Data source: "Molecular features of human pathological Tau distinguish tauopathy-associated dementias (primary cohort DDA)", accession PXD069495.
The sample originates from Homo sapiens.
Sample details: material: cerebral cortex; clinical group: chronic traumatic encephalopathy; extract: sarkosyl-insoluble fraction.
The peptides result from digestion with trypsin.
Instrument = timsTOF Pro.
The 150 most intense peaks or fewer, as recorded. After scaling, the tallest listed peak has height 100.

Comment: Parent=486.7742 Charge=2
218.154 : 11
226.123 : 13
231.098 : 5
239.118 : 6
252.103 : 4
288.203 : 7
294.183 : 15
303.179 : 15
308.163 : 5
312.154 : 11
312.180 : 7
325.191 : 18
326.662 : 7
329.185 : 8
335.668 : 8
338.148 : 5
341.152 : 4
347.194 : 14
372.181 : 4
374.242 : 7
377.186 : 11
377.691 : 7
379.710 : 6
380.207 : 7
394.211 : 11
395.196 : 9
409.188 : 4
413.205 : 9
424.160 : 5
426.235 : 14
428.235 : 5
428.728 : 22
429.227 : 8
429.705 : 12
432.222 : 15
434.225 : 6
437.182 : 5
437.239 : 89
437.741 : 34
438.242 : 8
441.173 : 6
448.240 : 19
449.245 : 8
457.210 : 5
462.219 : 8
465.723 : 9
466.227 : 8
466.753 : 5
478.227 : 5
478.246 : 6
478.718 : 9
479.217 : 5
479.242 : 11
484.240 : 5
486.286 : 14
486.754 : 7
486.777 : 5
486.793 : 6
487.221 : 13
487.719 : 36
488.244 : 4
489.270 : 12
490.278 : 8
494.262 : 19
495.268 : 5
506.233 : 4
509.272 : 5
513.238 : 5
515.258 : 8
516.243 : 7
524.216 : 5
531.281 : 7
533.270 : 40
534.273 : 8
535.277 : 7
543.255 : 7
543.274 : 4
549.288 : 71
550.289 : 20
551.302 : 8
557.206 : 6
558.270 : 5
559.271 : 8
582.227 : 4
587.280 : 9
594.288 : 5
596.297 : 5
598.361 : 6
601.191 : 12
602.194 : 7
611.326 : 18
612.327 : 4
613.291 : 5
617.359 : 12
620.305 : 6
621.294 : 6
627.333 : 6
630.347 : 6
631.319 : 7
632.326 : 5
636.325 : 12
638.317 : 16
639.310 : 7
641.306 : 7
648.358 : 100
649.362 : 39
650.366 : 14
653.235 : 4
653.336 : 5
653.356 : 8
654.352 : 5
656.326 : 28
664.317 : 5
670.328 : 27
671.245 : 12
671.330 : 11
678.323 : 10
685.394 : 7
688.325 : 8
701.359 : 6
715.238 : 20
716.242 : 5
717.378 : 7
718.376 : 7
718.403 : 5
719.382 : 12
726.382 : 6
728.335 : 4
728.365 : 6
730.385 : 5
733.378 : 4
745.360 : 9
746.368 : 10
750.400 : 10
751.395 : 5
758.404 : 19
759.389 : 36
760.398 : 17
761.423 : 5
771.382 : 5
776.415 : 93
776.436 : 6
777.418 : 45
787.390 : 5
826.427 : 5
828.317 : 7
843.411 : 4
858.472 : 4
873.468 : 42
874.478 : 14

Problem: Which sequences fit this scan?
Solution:
1) VPQVTTEAK (99%)

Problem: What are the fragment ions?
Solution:
y2 218.15
int. TE 231.10
b3-NH3 308.16
b3 325.19
y3-H2O 329.19
y3 347.19
y7-H2O^2+ 379.71
int. PQVT 426.24
y8-H2O^2+ 428.24
y8-NH3^2+ 428.73
y8-NH3^2+ iso1 429.23
y8^2+ 437.24
y8^2+ iso1 437.74
y8^2+ iso2 438.24
y4 448.24
y4 iso1 449.25
y5-H2O 531.28
y5 549.29
y5 iso1 550.29
y6-H2O 630.35
y6-NH3 631.32
y6-NH3 iso1 632.33
y6 648.36
y6 iso1 649.36
y6 iso2 650.37
int. PQVTTE 656.33
y7-H2O 758.40
y7-NH3 759.39
y7-NH3 iso1 760.40
y7 776.42
y7 iso1 777.42
b8 826.43
y8 873.47
y8 iso1 874.48

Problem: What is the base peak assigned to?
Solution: The annotation at m/z 648.358 is y6, which stands for the last 6 residues (VTTEAK), charge 1+.